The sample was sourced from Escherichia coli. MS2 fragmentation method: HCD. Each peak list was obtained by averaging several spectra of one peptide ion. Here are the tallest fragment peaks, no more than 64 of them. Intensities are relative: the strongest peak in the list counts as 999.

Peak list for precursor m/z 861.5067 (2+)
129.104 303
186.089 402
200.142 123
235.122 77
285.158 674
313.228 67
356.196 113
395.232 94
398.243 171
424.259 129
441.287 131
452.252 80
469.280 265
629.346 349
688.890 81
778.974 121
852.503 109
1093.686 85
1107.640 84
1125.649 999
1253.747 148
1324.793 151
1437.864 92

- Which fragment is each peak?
  y3 +TKF: 395.232
y5 +PH: 629.346
y10: 1125.649
y11 +K: 1253.747
y12 +A: 1324.793
y13 +L: 1437.864
b2 +GQ: 186.089
b3 +V: 285.158
b4 +L: 398.243
b5 +A: 469.280
b9: 852.503
b11 +IK: 1093.686
b15 2+: 778.974
y10-H2O: 1107.640
b5-NH3: 452.252
a5: 441.287
int AK: 200.142
int PH: 235.122
int LAK: 313.228

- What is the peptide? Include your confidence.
  GQVLAKPGTIKPHTKF
Probability correct: 99%